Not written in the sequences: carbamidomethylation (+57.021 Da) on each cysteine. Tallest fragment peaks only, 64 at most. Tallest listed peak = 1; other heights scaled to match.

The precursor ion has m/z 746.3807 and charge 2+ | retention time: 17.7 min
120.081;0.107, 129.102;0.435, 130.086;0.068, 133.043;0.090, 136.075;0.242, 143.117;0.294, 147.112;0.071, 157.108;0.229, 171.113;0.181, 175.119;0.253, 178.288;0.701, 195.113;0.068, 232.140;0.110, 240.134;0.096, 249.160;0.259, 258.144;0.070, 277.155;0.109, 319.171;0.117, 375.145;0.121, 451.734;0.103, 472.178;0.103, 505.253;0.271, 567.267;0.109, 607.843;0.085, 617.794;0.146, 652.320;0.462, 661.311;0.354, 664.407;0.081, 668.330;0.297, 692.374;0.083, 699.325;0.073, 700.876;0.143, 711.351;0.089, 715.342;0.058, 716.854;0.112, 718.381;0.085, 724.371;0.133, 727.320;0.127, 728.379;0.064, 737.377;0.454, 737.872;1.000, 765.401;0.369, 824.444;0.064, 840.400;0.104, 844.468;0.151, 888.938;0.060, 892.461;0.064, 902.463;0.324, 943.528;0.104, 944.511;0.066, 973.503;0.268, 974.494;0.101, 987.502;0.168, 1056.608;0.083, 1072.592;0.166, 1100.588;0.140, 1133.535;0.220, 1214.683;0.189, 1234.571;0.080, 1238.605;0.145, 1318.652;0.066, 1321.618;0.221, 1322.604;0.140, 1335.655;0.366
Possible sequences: {"RPPTIVCYICGR": "99%"}
PTMs: only the fixed ones; Calculated mass: 1490.7486 Da; Mass error: -1.2 ppm; Matched intensity: 36%; Bonds covered: 8 of 11; Residues whose order the peaks leave open: P3-V6
Assignments: 133.043 immonium C(cam), 136.075 immonium Y, 157.108 y1-H2O, 175.119 y1, 232.140 y2, 375.145 y3-NH3, 505.253 y4, 664.407 b6, 668.330 y5, 737.377 precursor-H2O^2, 737.872 precursor-NH3^2, 824.444 b7, 987.502 b8, 1072.592 a9, 1100.588 b9, 1238.605 y10, 1318.652 y11-NH3, 1335.655 y11

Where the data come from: Biological source: Mus musculus. The enzyme used for digestion was trypsin. Note that the data were acquired on LTQ Orbitrap Elite with HCD fragmentation.